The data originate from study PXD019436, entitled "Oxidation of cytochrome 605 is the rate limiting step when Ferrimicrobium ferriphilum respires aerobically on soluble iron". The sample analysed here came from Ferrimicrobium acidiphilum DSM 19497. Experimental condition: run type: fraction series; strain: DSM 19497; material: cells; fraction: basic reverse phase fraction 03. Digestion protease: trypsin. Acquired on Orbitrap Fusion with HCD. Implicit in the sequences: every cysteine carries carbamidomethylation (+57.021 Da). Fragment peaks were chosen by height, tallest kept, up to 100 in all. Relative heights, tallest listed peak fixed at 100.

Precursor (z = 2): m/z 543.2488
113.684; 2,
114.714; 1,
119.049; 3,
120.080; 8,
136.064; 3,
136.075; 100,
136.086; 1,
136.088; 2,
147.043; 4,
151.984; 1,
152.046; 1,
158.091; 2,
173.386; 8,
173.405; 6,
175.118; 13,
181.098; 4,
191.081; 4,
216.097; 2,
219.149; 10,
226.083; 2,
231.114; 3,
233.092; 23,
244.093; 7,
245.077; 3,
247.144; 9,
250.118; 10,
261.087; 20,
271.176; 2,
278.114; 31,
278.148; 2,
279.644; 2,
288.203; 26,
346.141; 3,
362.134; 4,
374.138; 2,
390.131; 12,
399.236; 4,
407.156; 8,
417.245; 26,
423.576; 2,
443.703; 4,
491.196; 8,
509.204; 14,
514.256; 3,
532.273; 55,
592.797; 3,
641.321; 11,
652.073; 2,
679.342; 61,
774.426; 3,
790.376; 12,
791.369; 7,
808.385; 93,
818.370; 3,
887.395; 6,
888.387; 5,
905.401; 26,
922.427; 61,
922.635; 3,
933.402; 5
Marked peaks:
y1 +R 175.12
y2 +L 288.20
y3 +Q(+0.98) 417.25
y4 +D 532.27
y5 +F 679.34
y6 +E 808.39
y7 +N 922.43
b2 +YN 278.11
b3 +E 407.16
y1-NH3 158.09
y2-NH3 271.18
y3-H2O 399.24
y6-H2O 790.38
y7-NH3 905.40
b2-NH3 261.09
b3-NH3 390.13
a2 250.12
internal-NE-CO 216.10
internal-NE-H2O 226.08
internal-NE 244.09
internal-DQ(+0.98) 245.08
immonium F 120.08
immonium Y 136.08
Possible peptides: {"YNEFDQ(+0.98)LR": "99%"}
PTMs: deamidation on Q6
Elemental formula: C48H68N12O17
Precursor mass error: +0.5 ppm
Matched intensity: 77%
Protein match: Proteasome subunit alpha 2 (prcA2, A0A0D8FY35)
Residues whose order the peaks leave open: none